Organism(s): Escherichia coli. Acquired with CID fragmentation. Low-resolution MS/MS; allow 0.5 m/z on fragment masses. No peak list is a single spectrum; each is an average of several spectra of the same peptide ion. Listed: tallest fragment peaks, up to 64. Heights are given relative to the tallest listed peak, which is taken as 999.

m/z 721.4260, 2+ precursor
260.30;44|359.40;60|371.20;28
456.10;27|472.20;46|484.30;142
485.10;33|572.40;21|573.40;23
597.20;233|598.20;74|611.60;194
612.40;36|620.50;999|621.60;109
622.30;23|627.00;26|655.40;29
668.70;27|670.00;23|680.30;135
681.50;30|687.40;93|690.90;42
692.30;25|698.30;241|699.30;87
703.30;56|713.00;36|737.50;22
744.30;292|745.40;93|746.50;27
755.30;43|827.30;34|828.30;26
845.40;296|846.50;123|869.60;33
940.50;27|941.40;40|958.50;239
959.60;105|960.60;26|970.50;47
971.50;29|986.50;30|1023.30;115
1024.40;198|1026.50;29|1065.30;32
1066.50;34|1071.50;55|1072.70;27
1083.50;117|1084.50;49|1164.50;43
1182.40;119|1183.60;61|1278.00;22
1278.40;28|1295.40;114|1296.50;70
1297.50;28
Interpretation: MAPALLTGNTIVIK
Estimated probability: 99%
Theoretical neutral mass: 1440.8374 Da; Matched intensity: 72%; Protein match: Lactaldehyde dehydrogenase (aldA, P25553); Order not fixed by the main ion series: M1-A2, P3-A4, I13-K14
Explained peaks:
  260.30 y2
  472.20 y4
  573.40 y5
  687.40 y6
  744.30 y7
  845.40 y8
  958.50 y9
  1071.50 y10
  620.50 y12^2+
  371.20 b4
  484.30 b5
  597.20 b6
  698.30 b7
  755.30 b8
  970.50 b10
  1083.50 b11
  1182.40 b12
  940.50 y9-H2O
  941.40 y9-NH3
  680.30 b7-H2O
  1066.50 b11-NH3
  1164.50 b12-H2O
  456.10 a5
  485.10 b5 iso1
  598.20 b6 iso1
  699.30 b7 iso1
  745.40 y7 iso1
  846.50 y8 iso1
  959.60 y9 iso1
  971.50 b10 iso1
  1072.70 y10 iso1
  1084.50 b11 iso1
  1183.60 b12 iso1